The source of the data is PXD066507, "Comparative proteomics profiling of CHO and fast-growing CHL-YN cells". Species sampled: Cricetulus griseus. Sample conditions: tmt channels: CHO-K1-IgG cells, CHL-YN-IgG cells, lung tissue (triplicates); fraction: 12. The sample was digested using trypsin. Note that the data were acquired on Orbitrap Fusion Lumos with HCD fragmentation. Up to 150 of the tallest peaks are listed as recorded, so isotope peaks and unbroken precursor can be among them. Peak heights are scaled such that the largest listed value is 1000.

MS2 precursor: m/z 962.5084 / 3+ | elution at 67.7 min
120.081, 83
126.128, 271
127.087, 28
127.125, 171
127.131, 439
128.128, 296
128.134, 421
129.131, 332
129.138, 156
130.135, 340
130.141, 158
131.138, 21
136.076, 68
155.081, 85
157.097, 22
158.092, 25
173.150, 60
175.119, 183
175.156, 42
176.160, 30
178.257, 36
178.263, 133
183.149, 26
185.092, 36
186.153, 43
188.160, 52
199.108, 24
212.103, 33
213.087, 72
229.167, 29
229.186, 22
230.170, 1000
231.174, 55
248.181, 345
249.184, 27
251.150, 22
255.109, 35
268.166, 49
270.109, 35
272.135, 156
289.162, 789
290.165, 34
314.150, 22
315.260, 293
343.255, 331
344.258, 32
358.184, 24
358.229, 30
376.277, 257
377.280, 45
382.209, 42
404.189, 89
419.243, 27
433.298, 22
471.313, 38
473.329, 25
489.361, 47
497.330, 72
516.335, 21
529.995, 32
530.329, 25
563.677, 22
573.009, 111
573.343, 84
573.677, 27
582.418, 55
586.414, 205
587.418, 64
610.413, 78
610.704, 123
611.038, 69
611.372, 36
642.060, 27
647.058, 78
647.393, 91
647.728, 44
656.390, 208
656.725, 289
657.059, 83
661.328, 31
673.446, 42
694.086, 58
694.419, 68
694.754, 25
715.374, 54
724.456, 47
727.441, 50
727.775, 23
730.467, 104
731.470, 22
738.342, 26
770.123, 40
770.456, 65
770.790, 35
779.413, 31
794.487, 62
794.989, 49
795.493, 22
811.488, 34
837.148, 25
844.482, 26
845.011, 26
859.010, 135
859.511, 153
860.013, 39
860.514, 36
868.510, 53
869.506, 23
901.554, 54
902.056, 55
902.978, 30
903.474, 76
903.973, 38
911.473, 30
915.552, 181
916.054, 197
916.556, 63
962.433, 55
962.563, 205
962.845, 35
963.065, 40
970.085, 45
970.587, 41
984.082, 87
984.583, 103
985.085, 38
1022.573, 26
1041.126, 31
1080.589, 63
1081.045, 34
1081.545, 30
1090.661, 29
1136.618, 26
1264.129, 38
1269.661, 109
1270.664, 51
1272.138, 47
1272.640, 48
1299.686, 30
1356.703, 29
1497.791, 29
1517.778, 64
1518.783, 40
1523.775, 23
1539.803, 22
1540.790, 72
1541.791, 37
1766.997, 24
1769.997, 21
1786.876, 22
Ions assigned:
* 175.119 = y_1
* 289.162 = y_2
* 404.189 = y_3
* 715.374 = y_6
* 779.413 = y_14^2
* 903.474 = y_16^2
* 1272.138 = y_24^2
* 343.255 = b_1
* 497.330 = b_3
* 610.413 = b_4
* 724.456 = b_5
* 811.488 = b_6
* 868.510 = b_7
* 1080.589 = b_9
* 158.092 = y_1-NH3
* 272.135 = y_2-NH3
* 911.473 = y_8-NH3
* 1356.703 = y_12-NH3
* 1539.803 = y_14-H2O
* 1540.790 = y_14-NH3
* 315.260 = a_1
* 582.418 = a_4
* 268.166 = internal PGI
* 270.109 = internal GPD
* 382.209 = internal PGIN
* 120.081 = imm(F)
* 230.170 = cleaved tag
* 126.128 = tag reporter
* 127.125 = tag reporter
* 127.131 = tag reporter
* 128.128 = tag reporter
* 128.134 = tag reporter
* 129.131 = tag reporter
* 129.138 = tag reporter
* 130.135 = tag reporter
* 130.141 = tag reporter
* 131.138 = tag reporter
* 231.174 = cleaved tag 13C
* 290.165 = y_2 13C
* 344.258 = b_1 13C
* 869.506 = b_7 13C
* 903.973 = y_16^2 13C
* 1272.640 = y_24^2 13C
* 1541.791 = y_14-NH3 13C
Sequences that fit:
  [TMT6plex]-LPGINSGPDFTPSFANLGRPTLN[Deamidated]NR (confidence 0.99)
Mods: a TMT 6/10/11-plex tag on the N-terminus and deamidation on N23; Elemental formula: C125[13C]4H202N35[15N]O39; Theoretical neutral mass: 2884.5034 Da; Precursor error: -0.0 ppm; Bonds covered: 12 of 24; Precursor neutral mass: 2884.503 Da; Order taken from the database: P2-G3, P8-D9, F10-T11, P12-R19, P20-L22